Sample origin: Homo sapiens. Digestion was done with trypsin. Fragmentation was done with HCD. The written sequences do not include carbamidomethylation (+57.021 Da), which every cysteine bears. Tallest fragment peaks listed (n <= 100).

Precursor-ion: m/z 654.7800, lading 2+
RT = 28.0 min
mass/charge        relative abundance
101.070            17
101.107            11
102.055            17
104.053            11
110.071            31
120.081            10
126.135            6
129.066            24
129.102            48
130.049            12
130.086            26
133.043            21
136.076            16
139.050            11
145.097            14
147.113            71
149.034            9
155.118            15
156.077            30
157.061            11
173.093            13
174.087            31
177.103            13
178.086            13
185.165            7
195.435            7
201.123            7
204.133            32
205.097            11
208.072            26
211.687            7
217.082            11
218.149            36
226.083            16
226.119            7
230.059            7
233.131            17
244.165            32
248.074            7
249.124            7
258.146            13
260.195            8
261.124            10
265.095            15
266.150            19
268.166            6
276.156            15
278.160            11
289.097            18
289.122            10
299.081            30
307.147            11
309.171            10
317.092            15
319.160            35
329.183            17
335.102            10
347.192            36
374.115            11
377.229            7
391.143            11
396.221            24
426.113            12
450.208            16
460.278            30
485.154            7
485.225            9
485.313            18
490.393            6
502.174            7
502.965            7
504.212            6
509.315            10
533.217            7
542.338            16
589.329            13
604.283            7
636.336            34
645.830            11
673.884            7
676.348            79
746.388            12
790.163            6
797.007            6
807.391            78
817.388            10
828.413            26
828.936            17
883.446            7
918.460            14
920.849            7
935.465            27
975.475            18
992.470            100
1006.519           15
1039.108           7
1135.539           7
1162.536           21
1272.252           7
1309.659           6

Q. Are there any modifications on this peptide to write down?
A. Yes. Modification list: acetylation on the N-terminus.

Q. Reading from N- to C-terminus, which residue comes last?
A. Lysine (K)

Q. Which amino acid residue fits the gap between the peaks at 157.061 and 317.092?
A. Peak-to-peak difference 160.031; matches cysteine (C) with carbamidomethylation, residue mass 160.031.

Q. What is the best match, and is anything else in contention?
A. (ac)-NCGQMSEIEAK 0.99

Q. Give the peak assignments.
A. y1 at 147.11, y2 at 218.15, y3 at 347.19, y4 at 460.28, y5 at 589.33, y6 at 676.35, y7 at 807.39, y8 at 935.47, y9 at 992.47, b1 at 157.06, b2 at 317.09, b3 at 374.12, b4 at 502.17, y1-H2O at 129.10, y1-NH3 at 130.09, y2-NH3 at 201.12, y3-H2O at 329.18, b2-H2O at 299.08, b4-NH3 at 485.15, a1 at 129.07, a2 at 289.10, Q immonium at 101.07, K immonium at 101.11, E immonium at 102.06, M immonium at 104.05, C(cam) immonium at 133.04

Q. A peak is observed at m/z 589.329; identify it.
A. m/z 589.329 = y5; the last 5 residues (EIEAK), charge 1+.